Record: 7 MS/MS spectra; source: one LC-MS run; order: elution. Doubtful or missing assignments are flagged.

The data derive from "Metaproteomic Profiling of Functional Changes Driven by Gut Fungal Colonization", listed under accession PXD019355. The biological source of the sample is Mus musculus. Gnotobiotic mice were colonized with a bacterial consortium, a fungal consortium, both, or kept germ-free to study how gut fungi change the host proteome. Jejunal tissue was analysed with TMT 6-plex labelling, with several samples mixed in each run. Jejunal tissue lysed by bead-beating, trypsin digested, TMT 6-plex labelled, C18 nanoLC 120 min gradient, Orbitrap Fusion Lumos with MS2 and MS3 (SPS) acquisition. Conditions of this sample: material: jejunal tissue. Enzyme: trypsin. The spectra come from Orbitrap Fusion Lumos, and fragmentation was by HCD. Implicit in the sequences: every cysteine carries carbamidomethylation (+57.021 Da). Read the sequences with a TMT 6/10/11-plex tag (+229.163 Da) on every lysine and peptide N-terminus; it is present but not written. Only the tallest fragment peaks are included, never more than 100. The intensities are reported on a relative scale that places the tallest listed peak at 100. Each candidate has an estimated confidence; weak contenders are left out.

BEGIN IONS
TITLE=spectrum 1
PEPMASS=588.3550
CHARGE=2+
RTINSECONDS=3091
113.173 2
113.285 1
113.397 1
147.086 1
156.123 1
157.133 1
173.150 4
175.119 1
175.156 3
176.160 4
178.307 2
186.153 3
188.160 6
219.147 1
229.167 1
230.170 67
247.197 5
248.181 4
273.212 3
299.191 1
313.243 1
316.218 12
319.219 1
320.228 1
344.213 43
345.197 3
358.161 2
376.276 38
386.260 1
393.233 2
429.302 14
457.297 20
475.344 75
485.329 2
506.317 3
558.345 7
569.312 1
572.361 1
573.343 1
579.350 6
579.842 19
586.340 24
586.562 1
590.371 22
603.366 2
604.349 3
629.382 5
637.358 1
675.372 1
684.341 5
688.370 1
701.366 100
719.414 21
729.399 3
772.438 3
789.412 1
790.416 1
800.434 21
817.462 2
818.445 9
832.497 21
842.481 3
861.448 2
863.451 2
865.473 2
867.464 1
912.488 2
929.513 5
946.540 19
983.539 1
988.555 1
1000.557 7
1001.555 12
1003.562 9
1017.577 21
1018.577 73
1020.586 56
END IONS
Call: none found

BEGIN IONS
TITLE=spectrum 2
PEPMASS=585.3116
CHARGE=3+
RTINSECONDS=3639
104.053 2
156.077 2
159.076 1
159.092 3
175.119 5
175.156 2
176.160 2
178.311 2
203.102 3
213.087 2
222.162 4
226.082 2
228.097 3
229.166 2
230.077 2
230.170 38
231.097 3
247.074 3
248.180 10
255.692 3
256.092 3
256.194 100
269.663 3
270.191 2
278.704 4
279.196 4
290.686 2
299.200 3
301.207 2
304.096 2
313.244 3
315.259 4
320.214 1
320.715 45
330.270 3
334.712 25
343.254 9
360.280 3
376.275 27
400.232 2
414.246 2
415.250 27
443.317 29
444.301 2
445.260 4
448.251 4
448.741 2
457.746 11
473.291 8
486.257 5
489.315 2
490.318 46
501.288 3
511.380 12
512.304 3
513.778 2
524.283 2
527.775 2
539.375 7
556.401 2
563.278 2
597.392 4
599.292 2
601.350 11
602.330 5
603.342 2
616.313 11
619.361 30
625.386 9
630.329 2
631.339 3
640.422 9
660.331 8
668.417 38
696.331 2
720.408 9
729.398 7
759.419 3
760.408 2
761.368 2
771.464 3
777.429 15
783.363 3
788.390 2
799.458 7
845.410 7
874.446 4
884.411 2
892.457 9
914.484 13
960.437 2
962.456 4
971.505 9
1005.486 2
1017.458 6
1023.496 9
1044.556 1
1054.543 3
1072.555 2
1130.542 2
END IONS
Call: no confident match

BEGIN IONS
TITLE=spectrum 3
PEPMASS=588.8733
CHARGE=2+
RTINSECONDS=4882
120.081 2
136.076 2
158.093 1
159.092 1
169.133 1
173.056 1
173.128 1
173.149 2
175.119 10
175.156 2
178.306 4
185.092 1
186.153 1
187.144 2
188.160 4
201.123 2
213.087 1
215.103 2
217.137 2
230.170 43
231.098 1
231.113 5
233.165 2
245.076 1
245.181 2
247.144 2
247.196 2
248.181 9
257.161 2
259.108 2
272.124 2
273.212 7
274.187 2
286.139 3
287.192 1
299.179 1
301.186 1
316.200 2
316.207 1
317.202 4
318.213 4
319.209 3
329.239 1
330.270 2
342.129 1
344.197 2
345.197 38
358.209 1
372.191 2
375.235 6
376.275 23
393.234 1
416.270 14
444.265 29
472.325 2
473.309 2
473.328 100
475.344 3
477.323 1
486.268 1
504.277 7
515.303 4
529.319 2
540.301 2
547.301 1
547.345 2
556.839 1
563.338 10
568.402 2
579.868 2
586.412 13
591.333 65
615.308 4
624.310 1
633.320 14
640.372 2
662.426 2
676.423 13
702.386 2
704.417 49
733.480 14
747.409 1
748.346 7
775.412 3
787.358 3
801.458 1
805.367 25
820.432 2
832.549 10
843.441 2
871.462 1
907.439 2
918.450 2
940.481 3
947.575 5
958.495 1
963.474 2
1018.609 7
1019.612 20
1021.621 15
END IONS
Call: no reliable match

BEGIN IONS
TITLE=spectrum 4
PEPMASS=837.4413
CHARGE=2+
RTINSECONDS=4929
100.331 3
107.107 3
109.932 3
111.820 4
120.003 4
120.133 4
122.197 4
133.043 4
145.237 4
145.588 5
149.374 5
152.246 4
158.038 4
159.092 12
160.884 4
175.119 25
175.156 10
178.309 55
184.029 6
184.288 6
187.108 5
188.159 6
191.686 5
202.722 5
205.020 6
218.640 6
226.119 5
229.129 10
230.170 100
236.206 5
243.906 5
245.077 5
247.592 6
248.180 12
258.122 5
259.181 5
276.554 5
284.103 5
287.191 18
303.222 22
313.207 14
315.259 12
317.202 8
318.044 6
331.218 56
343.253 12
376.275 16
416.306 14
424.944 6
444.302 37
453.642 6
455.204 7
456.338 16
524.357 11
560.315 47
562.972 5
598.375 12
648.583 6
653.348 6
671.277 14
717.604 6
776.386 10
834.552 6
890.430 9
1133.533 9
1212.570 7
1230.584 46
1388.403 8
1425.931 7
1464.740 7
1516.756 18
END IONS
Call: TLPGWNTDISNAR (confidence 85%)
Elemental formula: C70[13C]4H117N20[15N]O23
Bond coverage: 8 of 12
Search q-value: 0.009
Protein: Adenylosuccinate synthetase isozyme 2 (Adss2, P46664)
Assigned peaks:
159.092  imm. W
175.119  y1
229.129  y2-NH3
230.170  whole tag
303.222  a1
331.218  b1
416.306  a2
444.302  b2
455.204  internal-PGWN
560.315  y5
598.375  b4
671.277  internal-PGWNTD
776.386  y7
890.430  y8
1133.533  y10
1212.570  y11-H2O
1230.584  y11

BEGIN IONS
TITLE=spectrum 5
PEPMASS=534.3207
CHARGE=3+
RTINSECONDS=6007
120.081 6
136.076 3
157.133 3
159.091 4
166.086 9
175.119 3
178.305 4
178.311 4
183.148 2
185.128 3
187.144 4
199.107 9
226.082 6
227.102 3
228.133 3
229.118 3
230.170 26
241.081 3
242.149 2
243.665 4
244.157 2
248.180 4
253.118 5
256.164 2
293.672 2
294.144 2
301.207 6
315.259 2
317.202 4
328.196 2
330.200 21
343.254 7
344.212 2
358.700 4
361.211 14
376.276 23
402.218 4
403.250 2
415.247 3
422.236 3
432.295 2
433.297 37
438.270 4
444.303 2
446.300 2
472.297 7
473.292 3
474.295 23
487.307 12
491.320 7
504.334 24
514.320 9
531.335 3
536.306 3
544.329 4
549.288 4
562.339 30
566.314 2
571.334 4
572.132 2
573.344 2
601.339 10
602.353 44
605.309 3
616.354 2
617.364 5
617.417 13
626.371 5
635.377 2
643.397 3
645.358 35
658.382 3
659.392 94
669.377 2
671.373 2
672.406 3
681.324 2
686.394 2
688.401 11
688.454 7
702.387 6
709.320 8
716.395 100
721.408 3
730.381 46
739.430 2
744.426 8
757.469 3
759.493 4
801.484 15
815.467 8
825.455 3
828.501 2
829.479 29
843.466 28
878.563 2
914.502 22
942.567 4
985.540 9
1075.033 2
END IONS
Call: none found

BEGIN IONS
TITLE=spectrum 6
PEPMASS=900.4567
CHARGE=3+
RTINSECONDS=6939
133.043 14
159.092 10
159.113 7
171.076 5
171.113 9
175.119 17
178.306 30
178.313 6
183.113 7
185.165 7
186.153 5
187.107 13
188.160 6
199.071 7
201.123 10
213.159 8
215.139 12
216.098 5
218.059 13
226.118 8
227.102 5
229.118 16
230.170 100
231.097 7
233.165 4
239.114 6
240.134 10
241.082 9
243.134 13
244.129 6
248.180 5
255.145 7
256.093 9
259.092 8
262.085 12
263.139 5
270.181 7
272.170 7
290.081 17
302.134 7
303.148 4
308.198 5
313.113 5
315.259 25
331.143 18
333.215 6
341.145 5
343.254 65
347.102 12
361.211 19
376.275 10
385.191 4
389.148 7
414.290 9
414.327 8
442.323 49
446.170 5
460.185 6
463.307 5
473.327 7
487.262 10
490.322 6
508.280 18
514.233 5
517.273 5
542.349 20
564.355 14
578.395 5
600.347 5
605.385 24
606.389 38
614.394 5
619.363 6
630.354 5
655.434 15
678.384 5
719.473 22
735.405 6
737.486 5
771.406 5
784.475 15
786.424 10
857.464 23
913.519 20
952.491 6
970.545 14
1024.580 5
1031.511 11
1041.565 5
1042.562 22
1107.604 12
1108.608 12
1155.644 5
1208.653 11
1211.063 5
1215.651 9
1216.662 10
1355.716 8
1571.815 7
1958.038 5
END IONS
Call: not identified
Part of the spectrum fits: IAQLEEELEEEQGNTELINDR [z=3] - y1 175.119, b2 414.290, y4 517.273, b3 542.349, y5 630.354, b4 655.434, b5 784.475, b6 913.519, y9 1031.511, b7 1042.562, b8 1155.644

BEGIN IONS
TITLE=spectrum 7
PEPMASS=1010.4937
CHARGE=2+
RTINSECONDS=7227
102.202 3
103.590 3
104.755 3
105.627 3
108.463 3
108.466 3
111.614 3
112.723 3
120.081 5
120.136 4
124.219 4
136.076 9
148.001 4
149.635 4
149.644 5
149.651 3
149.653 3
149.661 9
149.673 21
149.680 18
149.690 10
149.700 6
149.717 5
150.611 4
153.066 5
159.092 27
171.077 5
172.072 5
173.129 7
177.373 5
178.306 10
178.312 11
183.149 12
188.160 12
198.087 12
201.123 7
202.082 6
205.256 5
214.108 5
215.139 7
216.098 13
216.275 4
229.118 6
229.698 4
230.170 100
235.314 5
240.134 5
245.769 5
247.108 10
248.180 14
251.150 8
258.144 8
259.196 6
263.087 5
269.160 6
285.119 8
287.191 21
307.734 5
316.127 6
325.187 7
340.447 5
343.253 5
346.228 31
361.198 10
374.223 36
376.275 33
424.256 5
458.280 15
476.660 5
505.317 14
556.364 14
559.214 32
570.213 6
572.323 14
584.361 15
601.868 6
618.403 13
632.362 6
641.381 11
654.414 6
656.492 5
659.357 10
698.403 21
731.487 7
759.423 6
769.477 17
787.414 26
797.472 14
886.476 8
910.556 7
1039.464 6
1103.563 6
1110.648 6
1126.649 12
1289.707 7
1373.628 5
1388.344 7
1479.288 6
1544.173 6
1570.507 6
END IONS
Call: unidentified